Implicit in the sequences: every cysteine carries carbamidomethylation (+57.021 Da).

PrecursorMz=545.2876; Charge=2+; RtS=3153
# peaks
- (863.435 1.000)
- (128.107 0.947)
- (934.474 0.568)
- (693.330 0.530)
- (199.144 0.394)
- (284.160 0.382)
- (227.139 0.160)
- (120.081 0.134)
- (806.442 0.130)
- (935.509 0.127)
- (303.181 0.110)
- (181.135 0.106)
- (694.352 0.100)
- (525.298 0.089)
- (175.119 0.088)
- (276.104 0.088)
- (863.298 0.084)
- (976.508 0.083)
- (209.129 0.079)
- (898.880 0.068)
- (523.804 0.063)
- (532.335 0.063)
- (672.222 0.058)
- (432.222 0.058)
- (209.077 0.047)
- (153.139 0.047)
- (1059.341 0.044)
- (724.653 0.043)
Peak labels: 120.081: F immonium; 128.107: a1; 175.119: y1; 199.144: a2; 209.129: b2-H2O; 227.139: b2; 284.160: b3; 303.181: y2; 432.222: y3; 693.330: y5; 863.435: y7; 934.474: y8
Top candidate: [+42.0106]-LAGLFNEQR, confident, 99%
Theoretical neutral mass: 1088.5615 Da
Precursor mass error: -0.7 ppm
Order not fixed by the main ion series: F5-N6

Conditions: The sample was sourced from Homo sapiens. Digested with trypsin. The fragments were produced by HCD.